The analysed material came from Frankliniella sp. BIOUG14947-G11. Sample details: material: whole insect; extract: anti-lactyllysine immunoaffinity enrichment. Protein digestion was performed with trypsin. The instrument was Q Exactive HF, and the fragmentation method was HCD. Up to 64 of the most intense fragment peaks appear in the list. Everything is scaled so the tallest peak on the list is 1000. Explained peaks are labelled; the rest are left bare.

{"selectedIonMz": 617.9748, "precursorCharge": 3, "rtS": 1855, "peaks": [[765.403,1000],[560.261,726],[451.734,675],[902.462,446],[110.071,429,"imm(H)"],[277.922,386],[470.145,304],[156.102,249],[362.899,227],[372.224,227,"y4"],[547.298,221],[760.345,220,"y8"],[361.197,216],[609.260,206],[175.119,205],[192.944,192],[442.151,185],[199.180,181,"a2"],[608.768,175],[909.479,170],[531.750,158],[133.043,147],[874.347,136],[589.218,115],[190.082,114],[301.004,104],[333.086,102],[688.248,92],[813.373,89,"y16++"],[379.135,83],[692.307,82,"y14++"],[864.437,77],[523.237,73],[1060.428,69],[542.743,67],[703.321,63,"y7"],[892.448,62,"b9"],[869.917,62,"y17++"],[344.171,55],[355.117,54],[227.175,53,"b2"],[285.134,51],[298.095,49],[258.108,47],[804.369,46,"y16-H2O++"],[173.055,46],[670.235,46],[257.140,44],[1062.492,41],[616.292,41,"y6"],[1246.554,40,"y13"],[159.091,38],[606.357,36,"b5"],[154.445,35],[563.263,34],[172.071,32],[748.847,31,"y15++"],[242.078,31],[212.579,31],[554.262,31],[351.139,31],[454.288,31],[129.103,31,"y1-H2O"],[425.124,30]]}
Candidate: LLELHGDGGK(+72.02)GSDEPGAK
Probability: 0.75
Alternatives: nothing close
Measured neutral mass: 1850.903 Da